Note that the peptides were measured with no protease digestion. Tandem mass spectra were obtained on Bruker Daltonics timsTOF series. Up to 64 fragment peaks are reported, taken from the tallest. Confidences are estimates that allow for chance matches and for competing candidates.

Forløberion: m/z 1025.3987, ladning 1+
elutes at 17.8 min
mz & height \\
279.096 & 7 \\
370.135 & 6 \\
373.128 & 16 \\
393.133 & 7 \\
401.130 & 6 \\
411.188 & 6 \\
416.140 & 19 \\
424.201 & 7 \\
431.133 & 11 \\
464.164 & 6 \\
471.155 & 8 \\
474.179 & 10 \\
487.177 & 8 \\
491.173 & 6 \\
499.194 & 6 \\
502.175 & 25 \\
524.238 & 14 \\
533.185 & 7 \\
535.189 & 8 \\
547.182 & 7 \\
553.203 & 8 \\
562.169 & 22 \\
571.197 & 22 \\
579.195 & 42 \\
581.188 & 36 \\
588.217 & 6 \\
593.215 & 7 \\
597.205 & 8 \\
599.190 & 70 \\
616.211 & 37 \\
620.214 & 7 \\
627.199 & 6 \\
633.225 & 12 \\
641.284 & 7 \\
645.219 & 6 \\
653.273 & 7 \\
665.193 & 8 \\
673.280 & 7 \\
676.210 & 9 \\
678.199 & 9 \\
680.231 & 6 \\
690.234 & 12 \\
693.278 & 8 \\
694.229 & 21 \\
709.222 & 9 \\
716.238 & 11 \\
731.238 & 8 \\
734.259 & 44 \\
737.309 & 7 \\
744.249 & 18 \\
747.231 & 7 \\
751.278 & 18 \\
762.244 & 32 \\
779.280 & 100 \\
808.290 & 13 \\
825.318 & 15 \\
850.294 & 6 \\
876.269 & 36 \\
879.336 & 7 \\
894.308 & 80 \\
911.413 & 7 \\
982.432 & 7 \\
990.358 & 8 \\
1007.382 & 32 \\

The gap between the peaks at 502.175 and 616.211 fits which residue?
Taking the difference yields 114.036, in agreement with asparagine (N), residue mass 114.043.

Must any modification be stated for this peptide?
No, none to report.

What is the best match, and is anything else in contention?
AEDGENYDI, 0.99

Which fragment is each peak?
int YD (279.10); b4 (373.13); int NYD (393.13); int DGEN (416.14); int EDGE (431.13); a5 (474.18); b5 (502.18); y4 (524.24); a6 (588.22); b6-NH3 (599.19); b6 (616.21); y5 (653.27); y6-NH3 (693.28); a7 (751.28); b7-NH3 (762.24); b7 (779.28); y7-NH3 (808.29); y7 (825.32); b8 (894.31); p-H2O (1007.38)